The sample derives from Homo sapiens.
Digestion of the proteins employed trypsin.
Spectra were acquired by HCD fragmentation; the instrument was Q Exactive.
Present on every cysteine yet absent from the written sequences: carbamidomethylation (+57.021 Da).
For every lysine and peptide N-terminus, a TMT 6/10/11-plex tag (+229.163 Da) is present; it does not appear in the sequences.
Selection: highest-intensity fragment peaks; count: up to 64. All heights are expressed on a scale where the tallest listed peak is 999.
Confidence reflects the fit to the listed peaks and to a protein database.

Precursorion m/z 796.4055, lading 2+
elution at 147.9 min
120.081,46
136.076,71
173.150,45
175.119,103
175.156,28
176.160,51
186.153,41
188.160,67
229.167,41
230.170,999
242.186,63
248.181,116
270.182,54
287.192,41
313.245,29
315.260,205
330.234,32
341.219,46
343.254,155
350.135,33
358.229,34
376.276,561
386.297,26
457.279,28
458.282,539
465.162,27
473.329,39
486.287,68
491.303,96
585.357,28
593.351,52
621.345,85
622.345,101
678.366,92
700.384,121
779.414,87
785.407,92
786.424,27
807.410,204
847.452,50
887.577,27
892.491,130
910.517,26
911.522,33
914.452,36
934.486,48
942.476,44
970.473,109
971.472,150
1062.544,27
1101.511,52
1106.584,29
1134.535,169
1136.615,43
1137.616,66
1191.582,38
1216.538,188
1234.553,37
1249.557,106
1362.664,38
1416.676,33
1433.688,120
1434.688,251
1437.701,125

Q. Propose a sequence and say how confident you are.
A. IDYGEYMDK
Match confidence: 99%

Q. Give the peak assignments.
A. immonium Y (136.076), whole tag (230.170), a_1 (315.260), b_1 (343.254), int YGE (350.135), y_1 (376.276), b_2 (458.282), int DYGE (465.162), y_2 (491.303), a_3 (593.351), b_3 (621.345), y_3 (622.345), b_4 (678.366), a_5 (779.414), y_4 (785.407), b_5 (807.410), y_5 (914.452), a_6 (942.476), b_6 (970.473), y_6 (971.472), b_7 (1101.511), y_7 (1134.535), b_8 (1216.538), y_8 (1249.557)

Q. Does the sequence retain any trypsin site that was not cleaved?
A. It has none.

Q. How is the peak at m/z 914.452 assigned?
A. Peak m/z 914.452 -> y_5: the last 5 residues (EYMDK), charge 1+.

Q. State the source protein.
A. Single-stranded DNA-binding protein, mitochondrial (SSBP1, Q04837), residues 114 to 122.